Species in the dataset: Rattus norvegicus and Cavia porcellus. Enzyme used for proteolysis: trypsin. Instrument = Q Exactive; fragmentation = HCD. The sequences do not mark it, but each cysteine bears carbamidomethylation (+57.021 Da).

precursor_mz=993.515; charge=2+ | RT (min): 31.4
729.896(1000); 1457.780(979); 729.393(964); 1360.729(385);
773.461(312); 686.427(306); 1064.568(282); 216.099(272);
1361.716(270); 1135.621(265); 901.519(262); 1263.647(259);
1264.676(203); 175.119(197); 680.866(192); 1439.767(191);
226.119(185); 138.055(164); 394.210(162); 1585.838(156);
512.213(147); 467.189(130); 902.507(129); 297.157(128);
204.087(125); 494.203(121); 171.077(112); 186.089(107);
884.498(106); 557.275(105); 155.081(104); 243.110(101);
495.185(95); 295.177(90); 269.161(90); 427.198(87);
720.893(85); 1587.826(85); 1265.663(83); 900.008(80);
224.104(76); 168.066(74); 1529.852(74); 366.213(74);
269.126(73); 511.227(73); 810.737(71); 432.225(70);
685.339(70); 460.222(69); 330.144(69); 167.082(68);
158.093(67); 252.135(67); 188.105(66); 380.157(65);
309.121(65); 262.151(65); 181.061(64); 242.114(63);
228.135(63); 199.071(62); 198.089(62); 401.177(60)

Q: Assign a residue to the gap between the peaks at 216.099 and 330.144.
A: The gap comes to 114.045. The residue that fits is asparagine (N), residue mass 114.043.

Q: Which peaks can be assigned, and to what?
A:
y1 +R 175.119
y2 +S 262.151
y6 686.427
y7 +S 773.461
y8 +Q 901.519
y9 +Y 1064.568
y10 +A 1135.621
y12 +GA 1263.647
y13 +P 1360.729
y13 2+ 680.866
y14 +P 1457.780
y14 2+ 729.393
y16 +GA 1585.838
b2 +NT 216.099
b3 +N 330.144
b4 +A 401.177
y1-NH3 158.093
y8-NH3 884.498
y14-H2O 1439.767
b2-H2O 198.089
b2-NH3 199.071
b6-H2O 511.227
b6-NH3 512.213
a2 188.105
internal PG 155.081
internal NA 186.089
internal GAP 226.119
internal NAG 243.110
internal PPG 252.135
internal AGAP 297.157
internal PPGAA 394.210
internal PGAAY 460.222
internal PPGAAY 557.275
y14 2+ isotope 729.896

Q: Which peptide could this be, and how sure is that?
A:
  NTNAGAPPGAAYQSPLTLSR (prob. 99%)

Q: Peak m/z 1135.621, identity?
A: You are looking at y10 at m/z 1135.621, which corresponds to the last 10 residues (AYQSPLTLSR), charge 1+.